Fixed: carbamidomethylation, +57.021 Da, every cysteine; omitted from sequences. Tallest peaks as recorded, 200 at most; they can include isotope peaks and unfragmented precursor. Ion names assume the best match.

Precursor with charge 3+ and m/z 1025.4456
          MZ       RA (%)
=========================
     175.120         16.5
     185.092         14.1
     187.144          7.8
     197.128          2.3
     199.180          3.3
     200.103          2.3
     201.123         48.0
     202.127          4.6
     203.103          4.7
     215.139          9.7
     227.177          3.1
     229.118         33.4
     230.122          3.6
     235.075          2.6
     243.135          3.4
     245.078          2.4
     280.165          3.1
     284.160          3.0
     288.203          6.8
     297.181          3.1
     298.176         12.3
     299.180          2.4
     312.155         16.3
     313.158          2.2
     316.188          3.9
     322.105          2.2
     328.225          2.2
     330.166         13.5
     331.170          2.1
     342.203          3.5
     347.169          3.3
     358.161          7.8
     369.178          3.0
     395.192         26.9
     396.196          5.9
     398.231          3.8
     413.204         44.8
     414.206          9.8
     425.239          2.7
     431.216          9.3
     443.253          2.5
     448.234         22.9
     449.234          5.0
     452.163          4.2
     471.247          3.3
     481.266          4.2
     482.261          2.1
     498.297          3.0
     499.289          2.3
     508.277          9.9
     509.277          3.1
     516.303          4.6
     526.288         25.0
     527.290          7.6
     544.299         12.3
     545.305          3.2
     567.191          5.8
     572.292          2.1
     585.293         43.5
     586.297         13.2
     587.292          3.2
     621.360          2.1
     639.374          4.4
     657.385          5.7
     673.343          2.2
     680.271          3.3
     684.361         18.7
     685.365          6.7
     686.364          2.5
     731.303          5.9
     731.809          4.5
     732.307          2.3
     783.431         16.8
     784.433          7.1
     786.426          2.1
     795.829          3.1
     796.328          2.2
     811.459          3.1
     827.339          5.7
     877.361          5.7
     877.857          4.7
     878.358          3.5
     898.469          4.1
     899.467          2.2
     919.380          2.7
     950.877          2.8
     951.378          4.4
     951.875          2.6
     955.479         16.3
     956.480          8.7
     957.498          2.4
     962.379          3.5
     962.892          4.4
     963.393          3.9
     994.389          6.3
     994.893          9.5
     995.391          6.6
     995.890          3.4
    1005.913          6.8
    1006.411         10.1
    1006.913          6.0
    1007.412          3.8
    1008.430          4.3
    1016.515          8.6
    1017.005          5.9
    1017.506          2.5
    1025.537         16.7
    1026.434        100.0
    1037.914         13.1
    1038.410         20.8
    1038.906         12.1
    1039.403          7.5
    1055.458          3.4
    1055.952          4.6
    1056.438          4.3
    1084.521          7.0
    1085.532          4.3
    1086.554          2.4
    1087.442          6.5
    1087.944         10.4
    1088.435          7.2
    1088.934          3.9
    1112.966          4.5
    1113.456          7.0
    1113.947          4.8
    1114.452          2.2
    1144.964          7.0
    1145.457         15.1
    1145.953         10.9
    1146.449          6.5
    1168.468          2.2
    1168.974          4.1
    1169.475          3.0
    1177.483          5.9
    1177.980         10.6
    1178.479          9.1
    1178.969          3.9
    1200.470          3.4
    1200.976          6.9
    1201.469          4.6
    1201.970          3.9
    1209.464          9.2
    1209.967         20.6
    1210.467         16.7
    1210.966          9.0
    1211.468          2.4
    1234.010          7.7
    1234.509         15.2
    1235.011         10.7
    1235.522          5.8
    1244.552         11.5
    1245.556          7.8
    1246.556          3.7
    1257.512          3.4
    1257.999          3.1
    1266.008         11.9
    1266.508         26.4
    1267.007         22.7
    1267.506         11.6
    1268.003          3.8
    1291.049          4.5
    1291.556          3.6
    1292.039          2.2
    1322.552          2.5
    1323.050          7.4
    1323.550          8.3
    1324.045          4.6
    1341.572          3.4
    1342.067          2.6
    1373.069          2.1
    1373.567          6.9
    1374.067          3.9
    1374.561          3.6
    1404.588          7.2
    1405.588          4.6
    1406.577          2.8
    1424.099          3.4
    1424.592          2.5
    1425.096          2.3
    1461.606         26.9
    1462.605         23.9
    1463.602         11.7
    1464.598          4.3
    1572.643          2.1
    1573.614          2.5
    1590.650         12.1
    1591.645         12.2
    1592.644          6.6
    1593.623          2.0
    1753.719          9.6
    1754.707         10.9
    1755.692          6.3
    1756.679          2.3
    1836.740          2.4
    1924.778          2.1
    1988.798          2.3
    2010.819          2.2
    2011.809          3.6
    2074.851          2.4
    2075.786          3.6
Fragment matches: y1 175.12; y2 288.20; y3 448.23; y4 585.29; y5 684.36; y6 783.43; y8 955.48; y9 1084.52; y10 1244.55; y11 1404.59; y12 1461.61; y12++ 731.30; y13 1590.65; y13++ 795.83; y14 1753.72; y14++ 877.36; y15++ 950.88; y16++ 994.39; y17++ 1037.91; y18++ 1087.44; y19++ 1144.96; y21++ 1266.01; y22++ 1322.55; b2 229.12; b3 330.17; b4 431.22; b5 544.30; b6 657.39; b7 786.43; y13-H2O 1572.64; y13-NH3 1573.61; y15-CH4SO 1836.74; y17-CH4SO 2010.82; y17-CH4SO++ 1005.91; y20-H2O++ 1200.47; y20-NH3++ 1200.98; y21-NH3++ 1257.51; b3-H2O 312.16; b4-H2O 413.20; b5-H2O 526.29; b6-H2O 639.37; a2 201.12; a5 516.30; internal-TT-H2O 185.09; internal-LT-CO 187.14; internal-LT-H2O 197.13; internal-LL-CO 199.18; internal-TT 203.10; internal-LT 215.14; internal-LL 227.18; internal-SM(ox) 235.08; internal-LE 243.14; internal-ED 245.08; internal-LTT-H2O 298.18; internal-LTT 316.19; internal-SSM(ox) 322.11; internal-TLL 328.23; internal-LED 358.16; internal-LLED 471.25; a2 M+1 202.13; b2 M+1 230.12; internal-LTT-H2O M+1 299.18; b3-H2O M+1 313.16; b3 M+1 331.17; b4-H2O M+1 414.21; y3 M+1 449.23; b5-H2O M+1 527.29; b5 M+1 545.31; y4 M+1 586.30; y5 M+1 685.37; y5 M+2 686.36; y12++ M+1 731.81; y12++ M+2 732.31; y6 M+1 784.43; y13++ M+1 796.33; y14++ M+1 877.86; y14++ M+2 878.36; y15++ M+1 951.38; y15++ M+2 951.88; y8 M+1 956.48; y16++ M+1 994.89; y16++ M+2 995.39; y16++ M+3 995.89; y17-CH4SO++ M+1 1006.41; y17-CH4SO++ M+2 1006.91; y17-CH4SO++ M+3 1007.41; y17++ M+1 1038.41; y17++ M+2 1038.91; y17++ M+3 1039.40; y9 M+1 1085.53; y18++ M+1 1087.94; y19++ M+1 1145.46; y19++ M+2 1145.95; y19++ M+3 1146.45; y20-NH3++ M+1 1201.47; y20-NH3++ M+2 1201.97; y10 M+1 1245.56; y10 M+2 1246.56; y21++ M+1 1266.51; y21++ M+2 1267.01; y21++ M+3 1267.51; y22++ M+1 1323.05; y22++ M+2 1323.55; y22++ M+3 1324.05; y11 M+1 1405.59; y12 M+1 1462.61; y12 M+2 1463.60; y12 M+3 1464.60; y13 M+1 1591.65; y13 M+2 1592.64; y17-CH4SO M+1 2011.81
Leading candidate: DLTTLLEDVSSM(ox)YEGCCEGDVVHCIR (confidence 0.99)
Mods: oxidation on M12
Chemical formula: C125H200N34O48S4
Calculated monoisotopic mass: 3073.3137 Da
Mass error: +0.4 ppm
Bond coverage: 23 of 25
Protein: Afamin (Afm, O89020)

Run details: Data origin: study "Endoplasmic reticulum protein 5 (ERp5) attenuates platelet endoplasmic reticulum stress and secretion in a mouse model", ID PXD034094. The sample was prepared from Mus musculus. Recorded for this sample: genotype: wild type; material: platelet releasate; treatment: thrombin 0.5 U/ml; time: 5 min; sex: male. The peptides result from digestion with trypsin. Precursors were fragmented using HCD; instrument: Q Exactive HF.